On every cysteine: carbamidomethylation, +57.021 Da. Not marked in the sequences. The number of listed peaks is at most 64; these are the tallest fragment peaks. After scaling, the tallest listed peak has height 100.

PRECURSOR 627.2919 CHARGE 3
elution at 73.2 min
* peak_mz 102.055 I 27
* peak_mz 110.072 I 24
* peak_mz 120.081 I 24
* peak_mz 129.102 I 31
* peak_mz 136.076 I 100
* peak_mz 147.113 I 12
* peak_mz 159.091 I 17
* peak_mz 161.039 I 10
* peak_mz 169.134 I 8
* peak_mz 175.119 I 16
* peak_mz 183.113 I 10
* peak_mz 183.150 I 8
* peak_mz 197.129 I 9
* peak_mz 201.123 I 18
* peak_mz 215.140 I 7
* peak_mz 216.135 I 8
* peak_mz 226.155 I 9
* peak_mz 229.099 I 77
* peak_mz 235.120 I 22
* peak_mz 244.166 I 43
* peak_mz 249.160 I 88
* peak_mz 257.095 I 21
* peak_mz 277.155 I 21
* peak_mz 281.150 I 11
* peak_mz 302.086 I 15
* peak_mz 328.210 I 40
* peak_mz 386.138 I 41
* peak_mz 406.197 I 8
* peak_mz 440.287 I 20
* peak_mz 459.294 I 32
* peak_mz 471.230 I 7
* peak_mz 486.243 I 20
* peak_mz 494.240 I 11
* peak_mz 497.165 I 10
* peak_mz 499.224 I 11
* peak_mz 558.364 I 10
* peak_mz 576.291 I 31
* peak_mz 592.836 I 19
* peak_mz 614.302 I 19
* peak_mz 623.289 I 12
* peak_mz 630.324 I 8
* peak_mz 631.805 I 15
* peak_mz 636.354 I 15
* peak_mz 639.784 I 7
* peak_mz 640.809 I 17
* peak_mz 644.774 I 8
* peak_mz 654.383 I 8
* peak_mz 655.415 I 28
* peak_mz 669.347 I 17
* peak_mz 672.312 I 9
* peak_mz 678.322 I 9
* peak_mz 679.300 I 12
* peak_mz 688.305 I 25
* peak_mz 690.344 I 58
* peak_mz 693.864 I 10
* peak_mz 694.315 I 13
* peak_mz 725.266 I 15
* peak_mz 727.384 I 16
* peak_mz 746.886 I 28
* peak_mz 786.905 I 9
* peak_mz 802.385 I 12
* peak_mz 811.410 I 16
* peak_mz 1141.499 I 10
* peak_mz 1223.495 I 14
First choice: YIEVPHGATW[+31.9898]AEATM[+15.9949]R 70%
Measured neutral mass: 1878.854 Da
Annotation:
* peak_mz 102.055 I 27 ion E immonium
* peak_mz 110.072 I 24 ion H immonium
* peak_mz 120.081 I 24 ion n/a
* peak_mz 129.102 I 31 ion n/a
* peak_mz 136.076 I 100 ion Y immonium
* peak_mz 147.113 I 12 ion n/a
* peak_mz 159.091 I 17 ion W immonium
* peak_mz 161.039 I 10 ion n/a
* peak_mz 169.134 I 8 ion n/a
* peak_mz 175.119 I 16 ion y1
* peak_mz 183.113 I 10 ion n/a
* peak_mz 183.150 I 8 ion n/a
* peak_mz 197.129 I 9 ion n/a
* peak_mz 201.123 I 18 ion n/a
* peak_mz 215.140 I 7 ion n/a
* peak_mz 216.135 I 8 ion n/a
* peak_mz 226.155 I 9 ion n/a
* peak_mz 229.099 I 77 ion n/a
* peak_mz 235.120 I 22 ion n/a
* peak_mz 244.166 I 43 ion n/a
* peak_mz 249.160 I 88 ion a2
* peak_mz 257.095 I 21 ion n/a
* peak_mz 277.155 I 21 ion b2
* peak_mz 281.150 I 11 ion n/a
* peak_mz 302.086 I 15 ion n/a
* peak_mz 328.210 I 40 ion n/a
* peak_mz 386.138 I 41 ion n/a
* peak_mz 406.197 I 8 ion b3
* peak_mz 440.287 I 20 ion n/a
* peak_mz 459.294 I 32 ion n/a
* peak_mz 471.230 I 7 ion n/a
* peak_mz 486.243 I 20 ion n/a
* peak_mz 494.240 I 11 ion y4
* peak_mz 497.165 I 10 ion n/a
* peak_mz 499.224 I 11 ion n/a
* peak_mz 558.364 I 10 ion n/a
* peak_mz 576.291 I 31 ion n/a
* peak_mz 592.836 I 19 ion n/a
* peak_mz 614.302 I 19 ion n/a
* peak_mz 623.289 I 12 ion y5
* peak_mz 630.324 I 8 ion y6-CH4SO
* peak_mz 631.805 I 15 ion n/a
* peak_mz 636.354 I 15 ion n/a
* peak_mz 639.784 I 7 ion y11²⁺
* peak_mz 640.809 I 17 ion n/a
* peak_mz 644.774 I 8 ion n/a
* peak_mz 654.383 I 8 ion n/a
* peak_mz 655.415 I 28 ion n/a
* peak_mz 669.347 I 17 ion n/a
* peak_mz 672.312 I 9 ion n/a
* peak_mz 678.322 I 9 ion n/a
* peak_mz 679.300 I 12 ion y12-H2O²⁺
* peak_mz 688.305 I 25 ion y12²⁺
* peak_mz 690.344 I 58 ion n/a
* peak_mz 693.864 I 10 ion n/a
* peak_mz 694.315 I 13 ion y6
* peak_mz 725.266 I 15 ion n/a
* peak_mz 727.384 I 16 ion n/a
* peak_mz 746.886 I 28 ion n/a
* peak_mz 786.905 I 9 ion n/a
* peak_mz 802.385 I 12 ion n/a
* peak_mz 811.410 I 16 ion n/a
* peak_mz 1141.499 I 10 ion y10
* peak_mz 1223.495 I 14 ion n/a

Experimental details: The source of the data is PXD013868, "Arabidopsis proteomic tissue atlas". Species: Arabidopsis thaliana. Conditions of this sample: strain: Columbia-0; genotype: wild type. Peptides were generated by digestion with trypsin. Fragmentation by HCD; spectra measured on Q Exactive HF.